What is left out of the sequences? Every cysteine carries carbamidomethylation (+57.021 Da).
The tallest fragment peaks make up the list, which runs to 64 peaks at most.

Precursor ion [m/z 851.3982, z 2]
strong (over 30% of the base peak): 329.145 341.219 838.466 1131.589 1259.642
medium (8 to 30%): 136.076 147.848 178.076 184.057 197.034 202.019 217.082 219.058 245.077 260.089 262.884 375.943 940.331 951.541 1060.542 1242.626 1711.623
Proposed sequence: DEDEDFLPLDATPPK, probability 0.90
Modifications: none; Molecular formula: C75H112N16O29; Share of listed intensity explained: 38%; Bond coverage: 4 of 14; Protein match: DNA topoisomerase 2-alpha (Top2a, Q01320); Position in protein: 1339-1353; Protein's organism: Mus musculus; Observed mass: 1700.782 Da
Peak labels: a2 (217.08), b2 (245.08), y3 (341.22), y8 (838.47), y9 (951.54)

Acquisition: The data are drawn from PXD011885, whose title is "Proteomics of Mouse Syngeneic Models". Sample origin: Mus musculus. Conditions of this sample: strain: LLCsr; tumor type: lung cancer; extract: membrane-enriched fraction. enzyme=trypsin. Instrument: Q Exactive; fragmentation: HCD.